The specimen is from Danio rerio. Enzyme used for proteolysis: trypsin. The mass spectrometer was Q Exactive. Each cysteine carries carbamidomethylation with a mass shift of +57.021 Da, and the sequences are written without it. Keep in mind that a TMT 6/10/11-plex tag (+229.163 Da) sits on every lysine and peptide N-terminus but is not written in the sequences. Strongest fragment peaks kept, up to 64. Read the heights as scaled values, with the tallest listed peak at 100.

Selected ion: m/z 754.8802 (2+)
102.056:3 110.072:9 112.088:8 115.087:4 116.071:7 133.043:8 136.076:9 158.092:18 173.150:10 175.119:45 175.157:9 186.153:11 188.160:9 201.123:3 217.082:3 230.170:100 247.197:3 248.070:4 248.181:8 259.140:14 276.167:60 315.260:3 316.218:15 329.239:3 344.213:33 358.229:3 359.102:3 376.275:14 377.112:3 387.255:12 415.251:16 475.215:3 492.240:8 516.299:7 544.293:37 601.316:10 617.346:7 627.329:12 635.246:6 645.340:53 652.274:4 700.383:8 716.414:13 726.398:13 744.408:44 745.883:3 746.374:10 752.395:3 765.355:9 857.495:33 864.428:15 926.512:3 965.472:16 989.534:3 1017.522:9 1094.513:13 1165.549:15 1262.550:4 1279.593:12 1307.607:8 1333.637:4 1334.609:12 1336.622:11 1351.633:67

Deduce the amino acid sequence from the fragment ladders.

Since the precursor at m/z 754.8802 has charge 2+, its neutral mass is 1507.746 Da.

y-ion ladder, read starting at the C-terminus, from H2O plus a proton (19.018):
y1 175.119: +156.101 = R
y2 276.167: +101.048 = T
y4 492.240: +216.073 = a gap, perhaps D + T, or E + S
y5 652.274: +160.034 = C(+57.02)
y6 765.355: +113.081 = L/I
y7 864.428: +99.073 = V
y8 965.472: +101.044 = T
y9 1094.513: +129.041 = E
y10 1165.549: +71.036 = A
From the last y ion to the whole peptide (MH+): 343.20 = N with the terminal +229.16

For the b series, read from the N-terminus and start from a proton (1.007):
b1 344.213: +343.206 = N with the terminal +229.16
b2 415.251: +71.038 = A
b3 544.293: +129.042 = E
b4 645.340: +101.047 = T
b5 744.408: +99.068 = V
b6 857.495: +113.087 = L/I
b7 1017.522: +160.027 = C(+57.02)

Together the steps give NAETVLC<216.073>TR, with each open stretch written as its mass. Each L may be isoleucine.

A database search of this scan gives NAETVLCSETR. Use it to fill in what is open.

SE accounts for the 216.073 gap (calc. 216.075).
Calculated mass 1507.750 Da; observed 1507.746 Da.

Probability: 99%
Matched peaks:
102.056: imm. E
112.088: imm. R-NH3
133.043: imm. C(cam)
158.092: y1-NH3
175.119: y1
201.123: internal-TV
217.082: internal-SE
230.170: intact tag
248.070: internal-CS
259.140: y2-NH3
276.167: y2
316.218: a1
344.213: b1
359.102: internal-CSE-H2O
377.112: internal-CSE
387.255: a2
415.251: b2
475.215: y4-NH3
492.240: y4
516.299: a3
544.293: b3
617.346: a4
627.329: b4-H2O
635.246: y5-NH3
645.340: b4
652.274: y5
716.414: a5
726.398: b5-H2O
744.408: b5
745.883: precursor-H2O^2
746.374: precursor-NH3^2
765.355: y6
857.495: b6
864.428: y7
965.472: y8
989.534: a7
1017.522: b7
1094.513: y9
1165.549: y10